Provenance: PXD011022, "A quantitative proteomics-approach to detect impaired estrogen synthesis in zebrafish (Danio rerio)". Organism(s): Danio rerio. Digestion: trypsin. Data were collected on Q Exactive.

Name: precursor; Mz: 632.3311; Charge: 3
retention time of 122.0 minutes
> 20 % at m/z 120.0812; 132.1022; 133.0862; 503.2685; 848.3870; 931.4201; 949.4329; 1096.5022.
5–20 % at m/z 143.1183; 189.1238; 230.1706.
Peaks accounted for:
ion	m/z
y1+	132.1022
y2+	189.1238
b3+	503.2685
b6+	848.3870
b7+	949.4329
b8+	1096.5022
b7-H2O+	931.4201
F immonium	120.0812
whole tag	230.1706
Leading candidate: (tmt)-SGETEDTFIADLVVGL [0.90]
Calculated monoisotopic mass: 1893.9774 Da; Precursor error: -3.1 ppm; Bond coverage: 6 of 15; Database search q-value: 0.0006; Observed mass: 1893.971 Da; Specificity: one end was not made by the enzyme